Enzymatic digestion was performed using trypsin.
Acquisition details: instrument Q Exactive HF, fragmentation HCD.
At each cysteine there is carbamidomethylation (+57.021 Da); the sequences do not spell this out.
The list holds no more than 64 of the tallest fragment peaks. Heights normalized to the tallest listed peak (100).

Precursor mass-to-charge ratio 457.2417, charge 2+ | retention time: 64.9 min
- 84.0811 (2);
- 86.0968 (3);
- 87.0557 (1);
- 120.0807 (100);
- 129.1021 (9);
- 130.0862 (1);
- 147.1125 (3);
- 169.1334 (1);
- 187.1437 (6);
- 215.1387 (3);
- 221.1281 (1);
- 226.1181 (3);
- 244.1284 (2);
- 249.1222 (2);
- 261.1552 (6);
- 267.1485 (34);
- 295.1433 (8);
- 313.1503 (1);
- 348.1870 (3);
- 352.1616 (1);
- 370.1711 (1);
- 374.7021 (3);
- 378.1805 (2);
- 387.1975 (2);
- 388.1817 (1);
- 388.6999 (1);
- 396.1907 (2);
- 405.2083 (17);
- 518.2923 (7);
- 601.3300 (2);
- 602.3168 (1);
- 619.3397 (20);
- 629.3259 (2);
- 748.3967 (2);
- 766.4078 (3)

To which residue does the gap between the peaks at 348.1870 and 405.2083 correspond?
The gap equals 57.0213 and corresponds to glycine (G), which has a residue mass of 57.0215.

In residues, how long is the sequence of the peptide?
8 residues long.

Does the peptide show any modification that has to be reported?
Negative.

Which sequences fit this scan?
FFTIGSNK (99%)

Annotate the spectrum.
y1: 147.1125
y2: 261.1552
y3: 348.1870
y4: 405.2083
y5: 518.2923
y6: 619.3397
y7: 766.4078
b2: 295.1433
b3: 396.1907
y1-H2O: 129.1021
y1-NH3: 130.0862
y2-NH3: 244.1284
y4-H2O: 387.1975
y4-NH3: 388.1817
y6-H2O: 601.3300
y6-NH3: 602.3168
y7-H2O: 748.3967
y7-H2O^2: 374.7021
b3-H2O: 378.1805
a2: 267.1485
internal TI-CO: 187.1437
internal TI: 215.1387
internal FT-CO: 221.1281
internal FT: 249.1222
imm. K-NH3: 84.0811
imm. L/I: 86.0968
imm. N: 87.0557
imm. F: 120.0807

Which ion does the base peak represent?
m/z 120.0807 represents imm. F, namely the immonium ion of phenylalanine.